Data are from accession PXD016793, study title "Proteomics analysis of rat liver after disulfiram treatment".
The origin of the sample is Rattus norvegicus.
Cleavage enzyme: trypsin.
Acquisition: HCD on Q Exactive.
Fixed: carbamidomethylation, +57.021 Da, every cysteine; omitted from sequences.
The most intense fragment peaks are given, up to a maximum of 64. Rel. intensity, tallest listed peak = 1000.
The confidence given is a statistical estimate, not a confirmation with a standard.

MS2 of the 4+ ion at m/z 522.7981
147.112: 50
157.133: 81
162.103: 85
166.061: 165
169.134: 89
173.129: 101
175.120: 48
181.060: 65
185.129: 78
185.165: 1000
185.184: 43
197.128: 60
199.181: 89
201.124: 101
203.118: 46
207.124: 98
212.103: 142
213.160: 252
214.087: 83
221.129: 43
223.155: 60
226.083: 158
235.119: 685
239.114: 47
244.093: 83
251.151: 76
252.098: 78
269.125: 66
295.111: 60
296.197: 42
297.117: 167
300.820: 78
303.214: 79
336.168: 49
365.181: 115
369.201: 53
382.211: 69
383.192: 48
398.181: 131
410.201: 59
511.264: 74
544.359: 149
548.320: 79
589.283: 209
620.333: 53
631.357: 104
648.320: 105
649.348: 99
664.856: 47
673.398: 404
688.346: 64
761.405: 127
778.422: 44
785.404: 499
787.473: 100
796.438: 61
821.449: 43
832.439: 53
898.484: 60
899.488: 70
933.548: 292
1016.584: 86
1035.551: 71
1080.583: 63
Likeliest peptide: LVPHTVLTFM[Oxidation]FLEQLRK (confidence 99%)
Modified residues: oxidation on M10
Molecular formula: C98H158N24O24S
Monoisotopic mass: 2087.1602 Da
Mass error: +1.5 ppm
Intensity explained: 33%
Bonds covered: 10 of 16
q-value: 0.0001
Protein match: Mitochondrial dicarboxylate carrier (Slc25a10, O89035)
Neutral mass: 2087.163 Da
Ions assigned: 185.165 -> a2+ | 673.398 -> y5+ | 933.548 -> y7+ | 213.160 -> b2+ | 544.359 -> y4+ | 1016.584 -> y8-CH4SO+ | 548.320 -> b5+ | 303.214 -> y2+ | 1080.583 -> y8+ | 147.112 -> y1+ | 336.168 -> int PHT | 664.856 -> y10++ | 821.449 -> y13++
Probable co-eluting peptide: ENALLPNWLHLPVGYHGR/4 at m/z 522.28, with 175.120 -> y1+ | 244.093 -> b2+ | 369.201 -> y3+ | 589.283 -> y5+ | 785.404 -> y7+ | 898.484 -> y8+ | 1035.551 -> y9+